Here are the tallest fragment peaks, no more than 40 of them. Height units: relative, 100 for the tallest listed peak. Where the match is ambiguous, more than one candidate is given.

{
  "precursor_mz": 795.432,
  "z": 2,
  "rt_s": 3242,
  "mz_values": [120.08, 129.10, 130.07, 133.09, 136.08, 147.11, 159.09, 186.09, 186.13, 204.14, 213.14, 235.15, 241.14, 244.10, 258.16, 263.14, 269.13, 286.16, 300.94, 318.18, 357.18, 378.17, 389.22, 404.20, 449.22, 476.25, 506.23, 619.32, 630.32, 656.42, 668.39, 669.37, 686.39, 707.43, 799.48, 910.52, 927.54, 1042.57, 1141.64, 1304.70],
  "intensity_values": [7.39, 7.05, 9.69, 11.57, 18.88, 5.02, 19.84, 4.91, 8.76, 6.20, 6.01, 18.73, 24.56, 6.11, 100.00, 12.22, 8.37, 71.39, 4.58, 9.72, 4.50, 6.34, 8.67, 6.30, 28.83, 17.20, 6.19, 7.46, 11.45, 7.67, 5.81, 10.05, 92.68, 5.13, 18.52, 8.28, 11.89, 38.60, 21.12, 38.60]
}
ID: WVYVDQLPLSANGK (confident, 99%)
Mods: none | Formula: C74H112N18O21 | Calculated mass: 1588.8249 Da | Cleavages seen: 11 of 13 | Protein's organism: Brochothrix thermosphacta | Observed mass: 1588.849 Da
Annotation: y(1)-18 = 129.10; Y immonium = 136.08; y(1) = 147.11; W immonium = 159.09; int AN = 186.09; y(2) = 204.14; int VY-28 = 235.15; int DQ = 244.10; a(2) = 258.16; int VY = 263.14; b(2) = 286.16; y(3) = 318.18; int DQL = 357.18; int YVD = 378.17; y(4) = 389.22; b(3) = 449.22; y(5) = 476.25; int YVDQ = 506.23; y(7)-18 = 668.39; y(7)-17 = 669.37; y(7) = 686.39; y(8) = 799.48; y(9)-17 = 910.52; y(9) = 927.54; y(10) = 1042.57; y(11) = 1141.64; y(12) = 1304.70

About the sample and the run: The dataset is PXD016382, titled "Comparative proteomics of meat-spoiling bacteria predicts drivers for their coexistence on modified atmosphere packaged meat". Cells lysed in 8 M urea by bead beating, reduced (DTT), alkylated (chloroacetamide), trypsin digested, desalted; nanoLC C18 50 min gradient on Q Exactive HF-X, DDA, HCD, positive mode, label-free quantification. Experimental condition: material: bacterial cells; medium: meat simulation medium; time: exponential growth phase. The sample was digested using trypsin. The measurements used Q Exactive HF-X as the mass spectrometer and HCD for fragmentation.